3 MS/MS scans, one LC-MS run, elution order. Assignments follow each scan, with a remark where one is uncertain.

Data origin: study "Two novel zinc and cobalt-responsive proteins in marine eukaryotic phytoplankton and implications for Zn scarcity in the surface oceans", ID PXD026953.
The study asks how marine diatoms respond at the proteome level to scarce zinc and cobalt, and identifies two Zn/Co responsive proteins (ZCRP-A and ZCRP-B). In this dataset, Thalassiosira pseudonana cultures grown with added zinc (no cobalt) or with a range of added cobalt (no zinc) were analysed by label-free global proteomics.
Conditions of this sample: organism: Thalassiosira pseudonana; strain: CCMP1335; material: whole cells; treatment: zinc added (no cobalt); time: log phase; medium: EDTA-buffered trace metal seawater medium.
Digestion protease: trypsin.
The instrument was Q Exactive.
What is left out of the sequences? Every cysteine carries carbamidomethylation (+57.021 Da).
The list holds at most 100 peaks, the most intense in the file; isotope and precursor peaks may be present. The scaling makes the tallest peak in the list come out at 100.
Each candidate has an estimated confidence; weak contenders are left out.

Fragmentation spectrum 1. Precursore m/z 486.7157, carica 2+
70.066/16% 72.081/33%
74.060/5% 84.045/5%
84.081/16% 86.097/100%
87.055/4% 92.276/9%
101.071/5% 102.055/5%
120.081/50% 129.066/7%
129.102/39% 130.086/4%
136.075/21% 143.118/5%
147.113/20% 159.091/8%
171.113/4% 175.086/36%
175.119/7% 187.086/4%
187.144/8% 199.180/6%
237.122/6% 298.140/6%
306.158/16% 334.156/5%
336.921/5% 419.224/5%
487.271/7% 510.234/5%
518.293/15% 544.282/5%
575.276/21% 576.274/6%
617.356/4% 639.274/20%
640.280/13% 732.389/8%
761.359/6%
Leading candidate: unknown

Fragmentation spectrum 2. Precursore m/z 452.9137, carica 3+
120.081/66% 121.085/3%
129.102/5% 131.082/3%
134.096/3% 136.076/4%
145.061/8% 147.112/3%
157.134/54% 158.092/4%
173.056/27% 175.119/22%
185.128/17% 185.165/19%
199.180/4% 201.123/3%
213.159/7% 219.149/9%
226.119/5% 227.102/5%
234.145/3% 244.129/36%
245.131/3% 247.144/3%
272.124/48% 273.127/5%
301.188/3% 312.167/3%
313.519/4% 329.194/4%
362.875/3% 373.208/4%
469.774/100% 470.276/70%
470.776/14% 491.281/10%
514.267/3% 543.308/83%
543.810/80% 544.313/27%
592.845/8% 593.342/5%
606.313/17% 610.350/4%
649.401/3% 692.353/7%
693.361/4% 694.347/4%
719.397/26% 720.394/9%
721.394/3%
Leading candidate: not identified

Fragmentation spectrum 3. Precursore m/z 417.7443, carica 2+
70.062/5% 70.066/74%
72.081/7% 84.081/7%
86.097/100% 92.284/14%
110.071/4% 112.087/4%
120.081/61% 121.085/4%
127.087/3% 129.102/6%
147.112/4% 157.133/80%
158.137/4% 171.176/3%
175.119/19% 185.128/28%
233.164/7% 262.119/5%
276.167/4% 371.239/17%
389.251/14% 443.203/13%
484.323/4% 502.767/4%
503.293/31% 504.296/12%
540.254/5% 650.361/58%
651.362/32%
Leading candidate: ALFNLTR 0.90
Modified residues: none
Formula: C38H63N11O10
Mass error: -2.3 ppm
Ions assigned:
* 86.097 = imm. L/I
* 112.087 = imm. R-NH3
* 120.081 = imm. F
* 121.085 = imm. F 13C
* 157.133 = a2
* 158.137 = a2 13C
* 175.119 = y1
* 185.128 = b2
* 262.119 = internal FN
* 276.167 = y2
* 371.239 = y3-H2O
* 389.251 = y3
* 503.293 = y4
* 504.296 = y4 13C
* 650.361 = y5
* 651.362 = y5 13C